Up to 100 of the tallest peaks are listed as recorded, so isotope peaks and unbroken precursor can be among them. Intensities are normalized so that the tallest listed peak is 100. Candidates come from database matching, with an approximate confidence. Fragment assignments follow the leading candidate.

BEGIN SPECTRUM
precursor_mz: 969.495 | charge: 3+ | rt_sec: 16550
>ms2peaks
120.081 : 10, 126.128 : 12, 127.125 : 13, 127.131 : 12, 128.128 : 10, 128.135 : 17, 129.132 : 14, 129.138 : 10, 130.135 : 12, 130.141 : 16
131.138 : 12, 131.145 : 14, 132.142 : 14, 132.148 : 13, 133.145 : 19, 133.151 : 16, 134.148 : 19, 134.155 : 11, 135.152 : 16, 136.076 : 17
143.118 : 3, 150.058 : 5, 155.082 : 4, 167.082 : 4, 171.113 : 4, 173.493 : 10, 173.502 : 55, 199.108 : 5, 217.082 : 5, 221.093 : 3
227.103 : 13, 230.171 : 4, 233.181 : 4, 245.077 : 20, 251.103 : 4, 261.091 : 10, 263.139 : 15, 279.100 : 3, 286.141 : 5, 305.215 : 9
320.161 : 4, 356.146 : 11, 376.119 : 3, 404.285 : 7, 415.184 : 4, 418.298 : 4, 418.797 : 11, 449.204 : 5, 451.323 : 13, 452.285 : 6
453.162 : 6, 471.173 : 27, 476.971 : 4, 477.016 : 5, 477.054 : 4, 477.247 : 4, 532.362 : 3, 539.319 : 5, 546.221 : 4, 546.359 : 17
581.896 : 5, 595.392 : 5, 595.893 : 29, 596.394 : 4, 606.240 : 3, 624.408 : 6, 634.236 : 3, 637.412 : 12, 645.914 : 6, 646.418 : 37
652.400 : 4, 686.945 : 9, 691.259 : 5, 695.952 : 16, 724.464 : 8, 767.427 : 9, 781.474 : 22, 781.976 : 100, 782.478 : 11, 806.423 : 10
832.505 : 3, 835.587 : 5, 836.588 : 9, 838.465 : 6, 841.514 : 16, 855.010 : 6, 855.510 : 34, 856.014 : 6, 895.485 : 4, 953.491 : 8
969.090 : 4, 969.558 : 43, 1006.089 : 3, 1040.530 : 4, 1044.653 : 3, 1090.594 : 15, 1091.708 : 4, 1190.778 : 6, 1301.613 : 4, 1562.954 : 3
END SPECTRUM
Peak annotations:
120.081 → immonium F
126.128 → tag reporter
127.125 → tag reporter
127.131 → tag reporter
128.128 → tag reporter
128.135 → tag reporter
129.132 → tag reporter
129.138 → tag reporter
130.135 → tag reporter
130.141 → tag reporter
131.138 → tag reporter
131.145 → tag reporter
132.142 → tag reporter
132.148 → tag reporter
133.145 → tag reporter
133.151 → tag reporter
134.148 → tag reporter
134.155 → tag reporter
135.152 → tag reporter
136.076 → immonium Y
143.118 → AV-CO internal
150.058 → y1+
171.113 → AV internal
199.108 → PE-CO internal
217.082 → ED-CO internal
221.093 → YG internal
227.103 → PE internal
245.077 → ED internal
261.091 → y2-H2O+
279.100 → y2+
286.141 → GLD internal
305.215 → intact tag
356.146 → PEE internal
376.119 → y3-H2O+
404.285 → b1+
415.184 → GLDE internal
418.797 → b2++
449.204 → DYGL internal
471.173 → PEED internal
546.221 → y5-H2O+
546.359 → b5++
595.893 → b6++
596.394 → b6++ M+1
634.236 → PEEDY internal
637.412 → b7-H2O++
646.418 → b7++
686.945 → b8-H2O++
691.259 → PEEDYG internal
695.952 → b8++
724.464 → b9++
781.976 → b10++
782.478 → b10++ M+1
836.588 → b2+
855.510 → b11++
856.014 → b11++ M+1
1090.594 → b15++
1091.708 → b5+
1190.778 → b6+
1562.954 → b10+
Candidates:
1. (+304.21)-VK(+304.21)PSAVTVGDFPEEDYGLDEM (99%)
Molecular formula: C117[13C]14H202N24[15N]4O43S
Species: Mus musculus
Stretches of unproven order: P3-A5, P12-D15, Y16-D19

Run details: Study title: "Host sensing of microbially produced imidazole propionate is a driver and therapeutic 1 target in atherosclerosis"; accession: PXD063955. Material from Mus musculus was analysed. Peptides were produced with trypsin as the protease. Fragmentation: HCD; instrument: Orbitrap Fusion.